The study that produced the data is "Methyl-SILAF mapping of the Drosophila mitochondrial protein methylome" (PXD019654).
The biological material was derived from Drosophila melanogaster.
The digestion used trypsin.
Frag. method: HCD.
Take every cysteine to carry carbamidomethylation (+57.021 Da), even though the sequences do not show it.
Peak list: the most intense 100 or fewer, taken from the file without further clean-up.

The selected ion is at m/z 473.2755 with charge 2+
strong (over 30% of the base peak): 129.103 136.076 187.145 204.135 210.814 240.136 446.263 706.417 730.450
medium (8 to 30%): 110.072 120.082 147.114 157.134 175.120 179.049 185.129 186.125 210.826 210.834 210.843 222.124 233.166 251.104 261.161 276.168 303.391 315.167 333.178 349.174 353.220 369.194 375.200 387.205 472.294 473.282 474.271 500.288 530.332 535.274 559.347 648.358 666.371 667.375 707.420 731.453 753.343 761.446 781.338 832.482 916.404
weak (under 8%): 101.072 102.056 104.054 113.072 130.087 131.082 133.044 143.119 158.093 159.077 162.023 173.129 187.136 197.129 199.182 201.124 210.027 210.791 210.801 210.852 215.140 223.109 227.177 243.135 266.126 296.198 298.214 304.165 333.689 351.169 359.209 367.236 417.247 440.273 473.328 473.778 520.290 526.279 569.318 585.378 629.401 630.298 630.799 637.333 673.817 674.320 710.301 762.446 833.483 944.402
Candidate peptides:
1) (pyro)-QKFLLEGK (confidence 99%)
Modified residues: cyclisation to pyroglutamate on the N-terminus
Calculated mass: 944.5331 Da
Matched intensity: 38%
Protein match: LD37516p (Dmel\CG11771, Q9VC06)
Location: 173-180
Peak assignments: 147.114 = y1, 204.135 = y2, 333.178 = y3, 446.263 = y4, 559.347 = y5, 706.417 = y6, 240.136 = b2, 387.205 = b3, 500.288 = b4, 129.103 = y1-H2O, 130.087 = y1-NH3, 186.125 = y2-H2O, 315.167 = y3-H2O, 222.124 = b2-H2O, 223.109 = b2-NH3, 369.194 = b3-H2O, 359.209 = a3, 472.294 = a4, 101.072 = imm Q, 102.056 = imm E, 120.082 = imm F, 707.420 = y6 M+1
Another precursor seems to contribute: IALLSVSDK, 2+, precursor 473.29. Ions: 185.129 = b2, 298.214 = b3, 349.174 = y3, 535.274 = y5, 648.358 = y6, 761.446 = y7, 832.482 = y8